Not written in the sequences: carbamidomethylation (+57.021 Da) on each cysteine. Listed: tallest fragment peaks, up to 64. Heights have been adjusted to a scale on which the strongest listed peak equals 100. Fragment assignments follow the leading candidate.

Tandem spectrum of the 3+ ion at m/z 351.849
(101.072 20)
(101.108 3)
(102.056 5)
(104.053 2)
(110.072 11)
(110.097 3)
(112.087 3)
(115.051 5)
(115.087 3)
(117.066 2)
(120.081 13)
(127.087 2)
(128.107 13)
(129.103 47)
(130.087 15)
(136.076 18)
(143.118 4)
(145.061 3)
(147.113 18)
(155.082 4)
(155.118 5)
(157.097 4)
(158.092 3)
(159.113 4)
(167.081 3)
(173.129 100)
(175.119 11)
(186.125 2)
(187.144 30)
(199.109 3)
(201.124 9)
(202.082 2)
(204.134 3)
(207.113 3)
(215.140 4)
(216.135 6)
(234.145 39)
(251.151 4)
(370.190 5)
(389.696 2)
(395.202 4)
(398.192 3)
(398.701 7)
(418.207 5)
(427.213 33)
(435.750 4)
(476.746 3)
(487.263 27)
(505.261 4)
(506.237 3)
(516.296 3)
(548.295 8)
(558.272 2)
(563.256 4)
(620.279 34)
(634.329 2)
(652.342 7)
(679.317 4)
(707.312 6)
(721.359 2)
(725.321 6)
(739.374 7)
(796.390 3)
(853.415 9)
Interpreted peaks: {"101.11": "imm(K)", "112.09": "imm(R-NH3)", "115.05": "internal-GG", "117.07": "internal-GS-CO", "120.08": "imm(F)", "129.10": "y1-H2O+", "130.09": "y1-NH3+", "145.06": "internal-GS", "147.11": "y1+", "157.10": "internal-VG", "173.13": "a2+", "201.12": "b2+", "202.08": "internal-GGS", "216.14": "y2-H2O+", "234.15": "y2+", "370.19": "y6++", "389.70": "y7-H2O++", "398.70": "y7++", "418.21": "y8-H2O++", "427.21": "y8++", "476.75": "y9++", "487.26": "y4-H2O+", "506.24": "internal-SFRD", "634.33": "y5-H2O+", "652.34": "y5+", "721.36": "y6-H2O+", "739.37": "y6+", "796.39": "y7+", "853.42": "y8+"}
Matches:
1) TVGGSFRDSK (confidence 99%)
Modified residues: none
Chemical formula: C44H72N14O16
Monoisotopic mass: 1052.5251 Da
Explained intensity: 61%
Bonds covered: 7 of 9
Taxon: Homo sapiens
Measured neutral mass: 1052.525 Da
Order not shown by the fragments: F6-D8

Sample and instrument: Material from Homo sapiens was analysed. The data were collected using HCD fragmentation.